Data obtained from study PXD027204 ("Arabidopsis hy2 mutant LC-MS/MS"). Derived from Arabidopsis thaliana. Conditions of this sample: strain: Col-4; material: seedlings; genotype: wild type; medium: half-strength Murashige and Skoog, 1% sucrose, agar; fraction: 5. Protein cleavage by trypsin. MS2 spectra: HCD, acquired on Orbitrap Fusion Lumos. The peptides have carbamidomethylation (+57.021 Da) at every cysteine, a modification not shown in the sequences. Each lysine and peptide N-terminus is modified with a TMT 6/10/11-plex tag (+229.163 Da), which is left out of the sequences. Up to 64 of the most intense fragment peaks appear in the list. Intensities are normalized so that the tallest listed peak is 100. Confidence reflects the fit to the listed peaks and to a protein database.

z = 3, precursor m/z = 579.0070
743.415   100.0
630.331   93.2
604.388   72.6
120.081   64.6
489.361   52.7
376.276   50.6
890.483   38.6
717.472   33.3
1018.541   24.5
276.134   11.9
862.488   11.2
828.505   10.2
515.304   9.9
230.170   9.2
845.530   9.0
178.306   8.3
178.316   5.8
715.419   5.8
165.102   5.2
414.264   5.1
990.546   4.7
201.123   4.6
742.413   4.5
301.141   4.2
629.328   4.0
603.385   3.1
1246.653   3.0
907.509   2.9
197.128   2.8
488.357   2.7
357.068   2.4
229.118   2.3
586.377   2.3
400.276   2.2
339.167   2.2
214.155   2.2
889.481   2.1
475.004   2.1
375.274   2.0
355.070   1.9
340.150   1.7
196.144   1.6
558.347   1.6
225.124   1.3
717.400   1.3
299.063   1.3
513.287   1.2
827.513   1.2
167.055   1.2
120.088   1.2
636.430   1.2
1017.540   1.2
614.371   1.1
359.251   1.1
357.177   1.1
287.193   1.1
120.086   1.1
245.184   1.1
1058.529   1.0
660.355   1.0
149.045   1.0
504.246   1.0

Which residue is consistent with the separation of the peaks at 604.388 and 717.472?
The spacing comes out at 113.084. That corresponds to leucine or isoleucine (L/I), residue mass 113.084.

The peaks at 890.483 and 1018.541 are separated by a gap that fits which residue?
The match is glutamine (Q): gap 128.058, residue mass 128.059.

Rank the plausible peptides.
{"GLDDLFQIDIK": "99%"}

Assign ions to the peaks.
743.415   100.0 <b5>
630.331   93.2 <b4>
604.388   72.6 <y3>
120.081   64.6 <imm(F)>
489.361   52.7 <y2>
376.276   50.6 <y1>
890.483   38.6 <b6>
717.472   33.3 <y4>
1018.541   24.5 <b7>
276.134   11.9 <internal-FQ>
862.488   11.2 <a6>
828.505   10.2 <y5-NH3>
515.304   9.9 <b3>
230.170   9.2 <intact tag>
845.530   9.0 <y5>
178.306   8.3 <unknown>
178.316   5.8 <unknown>
715.419   5.8 <a5>
165.102   5.2 <unknown>
414.264   5.1 <y5-H2O^2+>
990.546   4.7 <a7>
201.123   4.6 <internal-LD-CO>
742.413   4.5 <unknown>
301.141   4.2 <unknown>
629.328   4.0 <unknown>
603.385   3.1 <unknown>
1246.653   3.0 <b9>
907.509   2.9 <unknown>
197.128   2.8 <unknown>
488.357   2.7 <unknown>
357.068   2.4 <unknown>
229.118   2.3 <internal-LD>
586.377   2.3 <y3-H2O>
400.276   2.2 <b2>
339.167   2.2 <unknown>
214.155   2.2 <unknown>
889.481   2.1 <unknown>
475.004   2.1 <unknown>
375.274   2.0 <unknown>
355.070   1.9 <unknown>
340.150   1.7 <unknown>
196.144   1.6 <unknown>
558.347   1.6 <unknown>
225.124   1.3 <unknown>
717.400   1.3 <unknown>
299.063   1.3 <unknown>
513.287   1.2 <unknown>
827.513   1.2 <y5-H2O>
167.055   1.2 <unknown>
120.088   1.2 <unknown>
636.430   1.2 <unknown>
1017.540   1.2 <unknown>
614.371   1.1 <unknown>
359.251   1.1 <y1-NH3>
357.177   1.1 <internal-QID>
287.193   1.1 <b1>
120.086   1.1 <unknown>
245.184   1.1 <y2^2+>
1058.529   1.0 <unknown>
660.355   1.0 <unknown>
149.045   1.0 <unknown>
504.246   1.0 <internal-DLFQ>

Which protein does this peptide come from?
Protein REDUCED CHLOROPLAST COVERAGE 2 (REC2, F4JKH6), residues 231 to 241; number of other genes with the same peptide: 4.